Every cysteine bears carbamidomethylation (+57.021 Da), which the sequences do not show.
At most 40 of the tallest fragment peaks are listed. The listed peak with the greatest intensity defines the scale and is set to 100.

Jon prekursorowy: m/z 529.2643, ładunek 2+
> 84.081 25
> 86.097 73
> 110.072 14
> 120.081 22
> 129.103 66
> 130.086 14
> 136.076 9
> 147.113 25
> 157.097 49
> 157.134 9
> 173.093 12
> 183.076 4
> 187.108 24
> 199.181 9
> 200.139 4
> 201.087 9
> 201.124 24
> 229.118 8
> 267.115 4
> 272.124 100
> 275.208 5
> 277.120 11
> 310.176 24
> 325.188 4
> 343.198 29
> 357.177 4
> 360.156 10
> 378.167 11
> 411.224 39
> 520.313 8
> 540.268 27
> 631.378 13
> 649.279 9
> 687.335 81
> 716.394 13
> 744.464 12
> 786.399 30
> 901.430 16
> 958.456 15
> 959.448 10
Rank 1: VGDVFETYK - 0.99
Precursor mass error: +1.2 ppm; Matched intensity: 66%; Cleavages seen: 8 of 8; Protein match: Translation initiation factor IF-2 (infB, P55972); Neutral mass: 1056.514 Da
Peak labels: y1 147.113; y2 310.176; y3 411.224; y4 540.268; y5 687.335; y6 786.399; y7 901.430; y8 958.456; b2 157.097; b3 272.124; y1-NH3 130.086; a2 129.103; internal FE 277.120; internal FET-H2O 360.156; internal FET 378.167; immonium K-NH3 84.081; immonium F 120.081; immonium Y 136.076

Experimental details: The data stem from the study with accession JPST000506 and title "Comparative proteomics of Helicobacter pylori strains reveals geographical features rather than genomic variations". Sample details: organism: Helicobacter pylori. Digestion was done with trypsin.